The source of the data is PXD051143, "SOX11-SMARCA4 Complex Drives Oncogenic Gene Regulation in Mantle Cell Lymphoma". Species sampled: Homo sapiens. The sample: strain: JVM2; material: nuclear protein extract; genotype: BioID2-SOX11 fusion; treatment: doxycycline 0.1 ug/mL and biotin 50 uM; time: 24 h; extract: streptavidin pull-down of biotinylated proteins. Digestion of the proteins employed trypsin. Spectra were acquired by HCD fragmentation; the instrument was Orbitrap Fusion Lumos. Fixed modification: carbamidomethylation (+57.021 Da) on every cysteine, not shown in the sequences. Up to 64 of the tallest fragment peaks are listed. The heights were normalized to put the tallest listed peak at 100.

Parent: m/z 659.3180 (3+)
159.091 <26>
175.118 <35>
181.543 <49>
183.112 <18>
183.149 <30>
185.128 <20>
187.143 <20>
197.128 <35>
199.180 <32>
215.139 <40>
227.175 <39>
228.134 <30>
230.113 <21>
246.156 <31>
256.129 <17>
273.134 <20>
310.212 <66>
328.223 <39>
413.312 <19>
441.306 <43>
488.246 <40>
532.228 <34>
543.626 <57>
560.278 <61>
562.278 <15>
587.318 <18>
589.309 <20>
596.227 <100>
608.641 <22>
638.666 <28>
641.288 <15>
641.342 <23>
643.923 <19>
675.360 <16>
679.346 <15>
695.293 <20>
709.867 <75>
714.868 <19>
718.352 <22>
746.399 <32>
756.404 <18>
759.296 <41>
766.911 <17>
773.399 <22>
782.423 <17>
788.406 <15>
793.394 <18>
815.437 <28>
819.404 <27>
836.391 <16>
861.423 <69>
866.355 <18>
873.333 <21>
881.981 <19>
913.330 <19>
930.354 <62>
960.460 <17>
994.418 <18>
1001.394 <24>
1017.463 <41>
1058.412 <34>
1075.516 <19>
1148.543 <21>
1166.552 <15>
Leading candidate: ITLIIGGSYGAGNYGM(+15.99)CGR
Conf.: 99%
Lower-ranked matches: none close
Theoretical neutral mass: 1974.9292 Da | Precursor mass error: +1.5 ppm | Share of listed intensity explained: 38% | Species: Homo sapiens
Marked peaks: [(596.227, "y5"), (310.212, "b3-H2O"), (930.354, "y8"), (441.306, "b4"), (759.296, "y6"), (215.139, "b2"), (328.223, "b3"), (197.128, "b2-H2O"), (175.118, "y1"), (1058.412, "y10"), (532.228, "y5-CH4SO"), (228.134, "internal-IGG"), (1001.394, "y9"), (873.333, "y7"), (695.293, "y6-CH4SO"), (187.143, "a2"), (913.330, "y8-NH3"), (413.312, "a4"), (994.418, "y10-CH4SO"), (866.355, "y8-CH4SO")]